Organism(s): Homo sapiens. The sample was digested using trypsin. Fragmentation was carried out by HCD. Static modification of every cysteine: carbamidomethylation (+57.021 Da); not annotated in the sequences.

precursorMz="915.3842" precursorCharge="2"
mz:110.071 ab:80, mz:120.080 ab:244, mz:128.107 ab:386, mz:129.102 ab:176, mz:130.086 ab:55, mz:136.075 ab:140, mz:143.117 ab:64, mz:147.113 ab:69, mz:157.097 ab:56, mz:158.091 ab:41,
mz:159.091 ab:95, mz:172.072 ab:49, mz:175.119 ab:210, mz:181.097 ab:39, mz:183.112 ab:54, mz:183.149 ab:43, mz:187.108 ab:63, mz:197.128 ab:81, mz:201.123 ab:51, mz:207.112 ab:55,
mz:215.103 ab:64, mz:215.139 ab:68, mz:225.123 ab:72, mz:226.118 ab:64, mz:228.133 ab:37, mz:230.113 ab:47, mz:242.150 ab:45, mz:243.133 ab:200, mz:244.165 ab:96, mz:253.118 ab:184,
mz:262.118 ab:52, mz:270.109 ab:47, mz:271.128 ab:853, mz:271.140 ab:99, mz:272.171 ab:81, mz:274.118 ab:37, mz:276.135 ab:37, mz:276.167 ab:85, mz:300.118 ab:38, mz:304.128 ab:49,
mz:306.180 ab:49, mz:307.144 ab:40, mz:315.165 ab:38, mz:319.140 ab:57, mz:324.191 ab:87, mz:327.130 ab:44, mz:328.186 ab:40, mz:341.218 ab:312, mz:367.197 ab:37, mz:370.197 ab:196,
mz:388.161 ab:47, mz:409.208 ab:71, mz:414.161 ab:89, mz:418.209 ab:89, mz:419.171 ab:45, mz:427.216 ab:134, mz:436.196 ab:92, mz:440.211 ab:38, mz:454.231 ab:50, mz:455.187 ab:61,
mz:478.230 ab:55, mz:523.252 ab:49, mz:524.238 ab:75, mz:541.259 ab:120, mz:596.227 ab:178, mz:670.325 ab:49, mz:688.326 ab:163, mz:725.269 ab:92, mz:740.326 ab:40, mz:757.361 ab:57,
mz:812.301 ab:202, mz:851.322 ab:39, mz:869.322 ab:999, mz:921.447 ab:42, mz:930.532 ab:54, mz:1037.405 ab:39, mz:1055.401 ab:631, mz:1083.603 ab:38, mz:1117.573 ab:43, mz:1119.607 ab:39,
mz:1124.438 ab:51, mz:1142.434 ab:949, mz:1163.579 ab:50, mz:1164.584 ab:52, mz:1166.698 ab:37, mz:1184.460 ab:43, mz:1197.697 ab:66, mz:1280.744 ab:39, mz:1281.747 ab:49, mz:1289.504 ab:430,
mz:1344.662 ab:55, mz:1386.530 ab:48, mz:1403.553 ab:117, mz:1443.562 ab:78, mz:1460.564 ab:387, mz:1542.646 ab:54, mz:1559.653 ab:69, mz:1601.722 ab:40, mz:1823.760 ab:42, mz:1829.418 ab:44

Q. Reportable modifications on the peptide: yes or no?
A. Yes. Present: acetylation on the N-terminus.

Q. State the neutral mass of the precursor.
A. M = (m/z − 1.00728) × 2 = 1828.754 Da.

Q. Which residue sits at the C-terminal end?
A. It is arginine (R).

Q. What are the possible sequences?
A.
#1 (+42.01)-LDVGNFSWGSECCTR	confident, 99%

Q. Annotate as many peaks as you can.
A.
869.322 → y7
1142.434 → y9
271.128 → b2
1055.401 → y8
1289.504 → y10
1460.564 → y12
128.107 → a1
120.080 → imm F
175.119 → y1
812.301 → y6
243.133 → a2
370.197 → b3
253.118 → b2-18
596.227 → y4
129.102 → int VG-28
688.326 → b6
427.216 → b4
541.259 → b5
1403.553 → y11
271.140 → int VGN
159.091 → imm W
725.269 → y5
436.196 → y3
418.209 → int VGNF
276.167 → y2
524.238 → b5-17
409.208 → b4-18
215.103 → int DV
187.108 → int DV-28
319.140 → int GNF
157.097 → int VG
262.118 → int NF
172.072 → int GN
523.252 → b5-18
670.325 → b6-18
1386.530 → y11-17
419.171 → y3-17
158.091 → y1-17
274.118 → int SW

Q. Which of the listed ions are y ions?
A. y1, y2, y3, y4, y5, y6, y7, y8, y9, y10, y11 and y12.

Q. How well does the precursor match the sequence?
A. The calculated m/z comes out at 915.3827, for an error of +1.6 ppm.

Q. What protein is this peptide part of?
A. Small ribosomal subunit protein eS8 (RPS8, P62241), residues 60 to 74.